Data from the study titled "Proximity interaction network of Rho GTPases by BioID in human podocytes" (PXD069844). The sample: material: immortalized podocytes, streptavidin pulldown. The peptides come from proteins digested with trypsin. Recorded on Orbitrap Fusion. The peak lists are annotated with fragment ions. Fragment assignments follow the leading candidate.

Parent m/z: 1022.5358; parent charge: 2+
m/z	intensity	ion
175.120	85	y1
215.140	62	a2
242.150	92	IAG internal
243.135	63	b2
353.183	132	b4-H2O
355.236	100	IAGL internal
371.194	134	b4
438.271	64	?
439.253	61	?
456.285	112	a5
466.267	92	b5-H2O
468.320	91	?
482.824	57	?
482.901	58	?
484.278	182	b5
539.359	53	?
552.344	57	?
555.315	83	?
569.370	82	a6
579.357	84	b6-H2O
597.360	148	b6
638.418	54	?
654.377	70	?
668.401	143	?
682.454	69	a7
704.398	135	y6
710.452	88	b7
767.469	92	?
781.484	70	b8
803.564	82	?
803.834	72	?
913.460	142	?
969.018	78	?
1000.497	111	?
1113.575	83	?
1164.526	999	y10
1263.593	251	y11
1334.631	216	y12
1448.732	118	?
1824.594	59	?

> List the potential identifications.
EIAGLLLAVPSC(+58.01)DISLTDR
Estimated probability: 99%

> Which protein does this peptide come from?
KN motif and ankyrin repeat domain-containing protein 2 (KANK2, Q63ZY3), residues 786 to 804.

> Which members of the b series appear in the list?
b2, b4, b5, b6, b7 and b8.